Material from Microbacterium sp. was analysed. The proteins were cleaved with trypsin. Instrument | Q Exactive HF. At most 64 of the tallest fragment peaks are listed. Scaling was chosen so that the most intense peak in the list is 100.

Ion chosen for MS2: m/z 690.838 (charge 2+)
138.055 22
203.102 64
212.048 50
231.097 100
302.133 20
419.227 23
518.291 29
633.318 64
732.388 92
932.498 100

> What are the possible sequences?
TEAM[+15.9949]TVVDVNTGK
Certainty: secure

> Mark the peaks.
203.102 = a2+; 231.097 = b2+; 302.133 = b3+; 419.227 = y4+; 518.291 = y5+; 633.318 = y6+; 732.388 = y7+; 932.498 = y9+